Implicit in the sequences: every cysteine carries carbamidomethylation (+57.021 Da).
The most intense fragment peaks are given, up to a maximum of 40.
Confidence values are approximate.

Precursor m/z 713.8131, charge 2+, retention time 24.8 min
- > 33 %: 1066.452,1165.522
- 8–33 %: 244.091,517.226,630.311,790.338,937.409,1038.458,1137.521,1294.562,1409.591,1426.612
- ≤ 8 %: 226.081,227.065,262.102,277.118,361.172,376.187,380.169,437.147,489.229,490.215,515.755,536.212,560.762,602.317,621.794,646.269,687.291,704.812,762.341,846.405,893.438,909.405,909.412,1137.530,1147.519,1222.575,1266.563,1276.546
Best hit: GGQHHICFEVEN
Est. probability: 99%
Mods: only the fixed ones; Calculated mass: 1425.6095 Da; Precursor error: +1.5 ppm; Intensity explained: 90%; Source protein: Methylmalonyl CoA epimerase (CCNA_02011, A0A0H3C7Z1); Neutral mass: 1425.612 Da
Fragment ions: b9 at 1066.452, b10 at 1165.522, b11 at 1294.562, p at 1426.612, b7 at 790.338, a9 at 1038.458, b8 at 937.409, b6 at 630.311, b5 at 517.226, a10 at 1137.521, y2-H2O at 244.091, a8 at 909.412, a5 at 489.229, int. CFE at 437.147, a11 at 1266.563, y3 at 361.172, a6 at 602.317, p-H2O^2+ at 704.812, b3-NH3 at 226.081, b4 at 380.169, a7 at 762.341, int. FEV at 376.187, int. FE at 277.118, b11-H2O at 1276.546, y4 at 490.215, b10-H2O at 1147.519, y2 at 262.102

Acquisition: Taxon: Caulobacter vibrioides NA1000. Sample conditions: strain: NA1000; material: whole cells. The protease here was trypsin. MS used: timsTOF Pro.